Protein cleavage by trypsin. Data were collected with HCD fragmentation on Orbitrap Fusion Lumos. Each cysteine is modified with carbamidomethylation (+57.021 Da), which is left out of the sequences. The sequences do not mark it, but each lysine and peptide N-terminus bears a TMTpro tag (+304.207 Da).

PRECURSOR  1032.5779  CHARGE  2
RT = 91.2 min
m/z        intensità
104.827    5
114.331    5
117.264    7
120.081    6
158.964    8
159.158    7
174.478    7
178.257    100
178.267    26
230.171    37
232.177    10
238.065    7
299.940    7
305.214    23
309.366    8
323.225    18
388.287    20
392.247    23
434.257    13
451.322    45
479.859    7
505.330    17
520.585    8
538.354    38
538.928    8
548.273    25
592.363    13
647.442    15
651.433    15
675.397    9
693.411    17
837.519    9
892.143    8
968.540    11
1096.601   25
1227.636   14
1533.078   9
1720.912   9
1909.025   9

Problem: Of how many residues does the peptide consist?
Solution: Peptide length = 12 residues.

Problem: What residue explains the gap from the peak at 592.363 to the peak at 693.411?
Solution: Taking the difference yields 101.048, in agreement with threonine (T), residue mass 101.048.

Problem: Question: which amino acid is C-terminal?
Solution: The residue is lysine (K).

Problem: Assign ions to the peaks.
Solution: y1 451.322 | y2 538.354 | b7 1096.601 | cleaved tag 305.214 | b1 392.247 | b4 693.411 | b2 505.330 | y3 651.433 | b8 1227.636 | b3 592.363 | b6 968.540 | y4 837.519 | b4-H2O 675.397 | immonium F 120.081

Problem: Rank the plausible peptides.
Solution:
1. SLSTFQQMWISK (almost certain, 99%)

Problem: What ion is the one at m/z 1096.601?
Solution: The peak at m/z 1096.601 belongs to b7, i.e. the first 7 residues (SLSTFQQ), charge 1+.

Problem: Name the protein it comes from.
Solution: Actin, cytoplasmic 2 (Actg1, P63260), residues 348 to 359 (not unique: other genes encoding it, 5).

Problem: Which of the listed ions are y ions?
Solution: y1, y2, y3 and y4.